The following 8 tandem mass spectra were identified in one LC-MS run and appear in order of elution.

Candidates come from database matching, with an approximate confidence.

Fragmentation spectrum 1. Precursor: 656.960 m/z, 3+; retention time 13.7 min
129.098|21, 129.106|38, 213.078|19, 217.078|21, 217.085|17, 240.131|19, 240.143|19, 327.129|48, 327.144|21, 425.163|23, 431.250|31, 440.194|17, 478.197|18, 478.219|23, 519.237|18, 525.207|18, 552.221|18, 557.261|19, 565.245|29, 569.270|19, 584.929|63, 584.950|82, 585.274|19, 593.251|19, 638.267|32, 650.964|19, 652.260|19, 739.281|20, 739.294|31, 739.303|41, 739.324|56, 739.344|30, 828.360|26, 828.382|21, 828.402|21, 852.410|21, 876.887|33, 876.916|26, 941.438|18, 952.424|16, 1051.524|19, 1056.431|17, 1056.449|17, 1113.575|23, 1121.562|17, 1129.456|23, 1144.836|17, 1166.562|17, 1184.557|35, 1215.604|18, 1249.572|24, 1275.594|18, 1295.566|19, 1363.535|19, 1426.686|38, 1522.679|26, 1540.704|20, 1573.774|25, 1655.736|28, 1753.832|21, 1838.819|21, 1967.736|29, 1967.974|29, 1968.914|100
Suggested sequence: ESPDNIEKGM(+15.99)ISSSKTDD
Probability: 0.99
Calculated mass: 1967.8630 Da | From protein: Next to BRCA1 gene 1 protein (NBR1, Q14596) | Position in protein: 485-502 | Order not fixed by the main ion series: E1-S2, I6-E7, G9-M10, K15-D18
Ions assigned: 478.22 y4, 565.25 y5, 739.30 y7, 852.41 y8, 1056.45 y10, 1184.56 y11, 1426.69 y13, 1540.70 y14, 1655.74 y15, 828.38 y15^2+, 876.89 y16^2+, 217.09 b2, 1295.57 y12-18, 1522.68 y14-18, 638.27 b6-18, 952.42 b9-18, 650.96 prec-18^3+, 327.13 int(PDN)

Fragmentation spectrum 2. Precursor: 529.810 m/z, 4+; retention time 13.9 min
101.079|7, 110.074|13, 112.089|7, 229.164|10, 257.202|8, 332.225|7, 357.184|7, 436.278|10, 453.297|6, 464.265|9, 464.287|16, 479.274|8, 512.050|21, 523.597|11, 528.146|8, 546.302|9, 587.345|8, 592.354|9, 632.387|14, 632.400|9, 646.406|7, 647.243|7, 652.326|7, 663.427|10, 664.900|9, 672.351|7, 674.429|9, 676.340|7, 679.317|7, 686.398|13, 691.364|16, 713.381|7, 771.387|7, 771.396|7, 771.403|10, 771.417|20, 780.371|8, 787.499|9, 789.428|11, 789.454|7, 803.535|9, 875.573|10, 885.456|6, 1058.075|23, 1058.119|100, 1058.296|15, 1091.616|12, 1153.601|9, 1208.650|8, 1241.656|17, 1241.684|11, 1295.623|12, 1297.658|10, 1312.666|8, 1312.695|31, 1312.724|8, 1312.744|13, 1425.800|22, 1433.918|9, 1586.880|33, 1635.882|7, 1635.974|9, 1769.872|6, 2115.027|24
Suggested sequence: RPRAPIIAVTRNPQTARQA
Probability: 0.90
Calculated mass: 2115.2137 Da | From protein: Pyruvate kinase PKM (PKM, P14618) | Position in protein: 445-463 | Order not fixed by the main ion series: R1-I6, V9-R11, P13-Q14, T15-A19
Ions assigned: 546.30 y5, 771.42 y7, 885.46 y8, 1241.68 y11, 1312.70 y12, 1425.80 y13, 875.57 b8, 357.18 y3-17, 787.50 b7-17, 664.90 b12-17^2+, 112.09 imm R-17

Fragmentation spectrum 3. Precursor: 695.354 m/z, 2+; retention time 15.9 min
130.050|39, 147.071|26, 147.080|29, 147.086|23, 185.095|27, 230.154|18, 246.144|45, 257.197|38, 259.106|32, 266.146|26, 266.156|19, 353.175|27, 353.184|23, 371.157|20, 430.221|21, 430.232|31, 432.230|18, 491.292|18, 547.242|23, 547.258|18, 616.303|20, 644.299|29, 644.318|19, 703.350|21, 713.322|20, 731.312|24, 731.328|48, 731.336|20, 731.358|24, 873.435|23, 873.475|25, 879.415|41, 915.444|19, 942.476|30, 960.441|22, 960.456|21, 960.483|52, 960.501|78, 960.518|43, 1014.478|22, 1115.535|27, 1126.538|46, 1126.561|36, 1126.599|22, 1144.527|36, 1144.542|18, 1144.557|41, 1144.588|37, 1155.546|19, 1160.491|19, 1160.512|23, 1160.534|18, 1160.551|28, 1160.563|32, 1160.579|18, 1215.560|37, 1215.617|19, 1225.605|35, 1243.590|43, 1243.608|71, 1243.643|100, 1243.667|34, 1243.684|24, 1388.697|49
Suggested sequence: TKPSPASGFSPSVQ
Probability: 0.90
Calculated mass: 1388.6936 Da | From protein: Nicastrin (NCSTN, Q92542) | Position in protein: 126-139 | Order not fixed by the main ion series: T1-K2, P3-P5, A6-F9, P11-S12
Ions assigned: 246.14 y2, 430.23 y4, 879.42 y9, 1160.56 y12, 230.15 b2, 873.44 b9, 960.48 b10, 1144.56 b12, 1243.64 b13, 130.05 y1-17, 703.35 y7-18, 942.48 b10-18, 1126.56 b12-18, 1225.61 b13-18, 353.18 int(PSPA)

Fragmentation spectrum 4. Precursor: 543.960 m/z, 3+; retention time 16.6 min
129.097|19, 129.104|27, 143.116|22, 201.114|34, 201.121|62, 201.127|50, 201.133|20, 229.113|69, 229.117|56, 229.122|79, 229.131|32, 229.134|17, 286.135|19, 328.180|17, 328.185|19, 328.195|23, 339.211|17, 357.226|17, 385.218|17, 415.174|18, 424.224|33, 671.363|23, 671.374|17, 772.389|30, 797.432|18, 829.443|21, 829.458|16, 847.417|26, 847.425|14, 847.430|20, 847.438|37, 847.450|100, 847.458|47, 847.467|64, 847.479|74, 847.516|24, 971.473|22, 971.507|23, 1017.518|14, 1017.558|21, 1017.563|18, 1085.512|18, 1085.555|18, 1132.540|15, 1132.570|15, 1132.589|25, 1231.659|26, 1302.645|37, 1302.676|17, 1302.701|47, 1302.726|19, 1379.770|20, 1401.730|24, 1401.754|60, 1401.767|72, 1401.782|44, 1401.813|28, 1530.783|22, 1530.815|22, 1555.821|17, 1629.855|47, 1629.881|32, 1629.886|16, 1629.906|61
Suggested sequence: VEVAVDGLPSETKKTG
Probability: 0.90
Calculated mass: 1628.8621 Da | From protein: NEDD4-like E3 ubiquitin-protein ligase WWP2 (WWP2, O00308) | Position in protein: 42-57 | Order not fixed by the main ion series: G7-L8, P9-G16
Ions assigned: 847.45 y8, 424.22 y8^2+, 1017.56 y10, 1132.59 y11, 1231.66 y12, 1302.70 y13, 1401.75 y14, 1530.82 y15, 229.12 b2, 328.19 b3, 829.44 y8-18, 201.12 a2, 671.37 int(PSETKK)

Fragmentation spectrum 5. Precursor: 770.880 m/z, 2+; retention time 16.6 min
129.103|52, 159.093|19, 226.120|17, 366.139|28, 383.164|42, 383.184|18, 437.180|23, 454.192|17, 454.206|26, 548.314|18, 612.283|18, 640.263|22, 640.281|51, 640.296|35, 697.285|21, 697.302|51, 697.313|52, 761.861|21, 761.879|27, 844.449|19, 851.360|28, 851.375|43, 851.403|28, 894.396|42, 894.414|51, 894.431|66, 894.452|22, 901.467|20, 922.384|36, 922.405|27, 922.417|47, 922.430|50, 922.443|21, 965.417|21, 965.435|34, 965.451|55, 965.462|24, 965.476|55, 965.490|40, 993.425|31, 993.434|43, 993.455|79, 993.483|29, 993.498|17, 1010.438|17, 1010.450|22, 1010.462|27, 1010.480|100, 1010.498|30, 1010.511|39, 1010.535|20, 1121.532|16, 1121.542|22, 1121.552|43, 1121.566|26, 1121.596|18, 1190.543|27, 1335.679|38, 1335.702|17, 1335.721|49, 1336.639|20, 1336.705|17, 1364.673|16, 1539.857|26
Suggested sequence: (-17.03)-QRDAWGPGAAKSGVGT
Probability: 0.99
Calculated mass: 1539.7430 Da | From protein: Transferrin receptor protein 1 (TFRC, P02786) | Position in protein: 408-423 | Order not fixed by the main ion series: Q1-D3, P7-G8, S12-V14, G15-T16
Ions assigned: 548.31 y6, 844.45 y10, 901.47 y11, 383.16 b3, 454.21 b4, 640.28 b5, 697.30 b6, 851.38 b8, 922.42 b9, 993.46 b10, 1121.55 b11, 1364.67 b14, 366.14 b3-17, 437.18 b4-17, 894.41 a9, 965.46 a10, 761.88 prec-18^2+, 226.12 int(PGA), 159.09 imm W

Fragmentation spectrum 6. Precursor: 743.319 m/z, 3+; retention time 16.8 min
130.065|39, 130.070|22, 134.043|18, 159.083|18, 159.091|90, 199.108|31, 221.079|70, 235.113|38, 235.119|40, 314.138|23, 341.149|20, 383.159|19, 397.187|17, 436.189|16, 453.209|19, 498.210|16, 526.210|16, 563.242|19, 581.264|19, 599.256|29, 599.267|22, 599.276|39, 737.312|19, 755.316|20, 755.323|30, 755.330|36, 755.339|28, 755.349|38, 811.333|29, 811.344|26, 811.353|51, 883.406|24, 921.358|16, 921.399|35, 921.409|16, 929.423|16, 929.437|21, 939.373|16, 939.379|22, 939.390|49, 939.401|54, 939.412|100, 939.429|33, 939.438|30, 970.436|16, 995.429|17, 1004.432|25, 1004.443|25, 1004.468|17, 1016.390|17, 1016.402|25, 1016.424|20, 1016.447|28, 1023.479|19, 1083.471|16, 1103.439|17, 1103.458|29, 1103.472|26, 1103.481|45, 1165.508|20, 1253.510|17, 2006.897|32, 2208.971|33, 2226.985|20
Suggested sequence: TPSPESPDQWSSSSPHSNVSD
Probability: 0.90
Calculated mass: 2226.9301 Da | From protein: Neurogenic locus notch homolog protein 1 (NOTCH1, P46531) | Position in protein: 2511-2531 | Order not fixed by the main ion series: T1-P2, S3-S6, P7-D8, P15-V19
Ions assigned: 134.04 y1, 221.08 y2, 755.33 y7, 1016.42 y10, 1103.46 y11, 199.11 b2, 599.27 b6, 811.34 b8, 939.40 b9, 1004.44 b19^2+, 581.26 b6-18, 921.40 b9-18, 995.43 b19-18^2+, 737.31 prec-18^3+, 526.21 int(PESPD), 159.09 imm W

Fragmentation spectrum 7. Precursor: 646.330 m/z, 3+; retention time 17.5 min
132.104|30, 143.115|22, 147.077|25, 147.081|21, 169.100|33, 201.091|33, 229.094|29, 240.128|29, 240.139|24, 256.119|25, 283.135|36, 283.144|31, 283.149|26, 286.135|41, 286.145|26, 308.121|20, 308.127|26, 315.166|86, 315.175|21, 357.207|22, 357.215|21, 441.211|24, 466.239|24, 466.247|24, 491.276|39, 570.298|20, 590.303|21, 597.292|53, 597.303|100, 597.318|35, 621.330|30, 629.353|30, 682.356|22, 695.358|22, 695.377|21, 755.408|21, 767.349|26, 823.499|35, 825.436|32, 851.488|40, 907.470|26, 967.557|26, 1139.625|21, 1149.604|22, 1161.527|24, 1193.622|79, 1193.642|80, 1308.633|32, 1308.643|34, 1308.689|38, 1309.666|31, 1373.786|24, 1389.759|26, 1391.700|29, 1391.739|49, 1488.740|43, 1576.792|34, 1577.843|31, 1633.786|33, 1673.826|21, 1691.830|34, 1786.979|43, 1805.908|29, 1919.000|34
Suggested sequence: DPPRDSKGLAAAEPTANGGL
Probability: 0.90
Calculated mass: 1935.9650 Da | From protein: Neutral amino acid transporter B(0) (SLC1A5, Q15758) | Position in protein: 4-23 | Order not fixed by the main ion series: D1-R4, D5-A12, P14-N17
Ions assigned: 132.10 y1, 466.24 b4, 590.30 b12^2+, 1308.64 b13, 1691.83 b17, 1805.91 b19, 1488.74 b15-18, 1673.83 b17-18

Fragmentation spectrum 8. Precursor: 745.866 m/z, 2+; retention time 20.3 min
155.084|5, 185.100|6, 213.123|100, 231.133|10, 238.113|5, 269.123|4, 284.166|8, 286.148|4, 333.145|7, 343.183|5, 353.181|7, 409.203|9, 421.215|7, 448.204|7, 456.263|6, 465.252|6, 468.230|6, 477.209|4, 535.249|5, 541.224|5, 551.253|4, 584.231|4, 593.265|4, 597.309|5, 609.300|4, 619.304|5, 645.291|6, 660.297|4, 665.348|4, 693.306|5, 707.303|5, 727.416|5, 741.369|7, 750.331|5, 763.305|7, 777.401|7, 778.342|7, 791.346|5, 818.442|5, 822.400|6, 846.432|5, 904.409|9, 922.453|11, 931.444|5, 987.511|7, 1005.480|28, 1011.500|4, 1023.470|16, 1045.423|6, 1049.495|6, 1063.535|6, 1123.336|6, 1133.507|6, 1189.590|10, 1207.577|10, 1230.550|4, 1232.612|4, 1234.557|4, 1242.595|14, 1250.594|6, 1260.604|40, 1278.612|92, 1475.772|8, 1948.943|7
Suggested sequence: GPGGSGAGPGGGLTPSAPP
Probability: 0.90
Calculated mass: 1489.7161 Da | From protein: Type 1 phosphatidylinositol 4,5-bisphosphate 4-phosphatase (PIP4P1, Q86T03) | Position in protein: 26-44 | Order not fixed by the main ion series: G1-P2, S5-L13, P15-S16
Ions assigned: 213.12 y2, 284.17 y3, 155.08 b2, 269.12 b4, 922.45 b13, 1023.47 b14, 1207.58 b16, 1278.61 b17, 353.18 y4-18, 791.35 b12-18, 1005.48 b14-18, 1260.60 b17-18

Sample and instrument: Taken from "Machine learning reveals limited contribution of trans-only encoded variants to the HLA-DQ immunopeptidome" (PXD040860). The sample analysed here came from Homo sapiens. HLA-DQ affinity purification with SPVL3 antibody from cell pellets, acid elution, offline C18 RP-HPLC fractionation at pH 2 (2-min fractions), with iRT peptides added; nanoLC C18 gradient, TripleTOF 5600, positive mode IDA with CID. Conditions of this sample: run type: fraction series; strain: IHW09043; material: HLA-homozygous B lymphoblastoid cells; medium: RPMI with 15% fetal bovine serum and sodium pyruvate; extract: HLA-DQ-bound peptides (SPVL3 antibody affinity eluate); fraction: RP-HPLC fraction 18. The peptides were measured without protease digestion. Instrument used: TripleTOF 5600.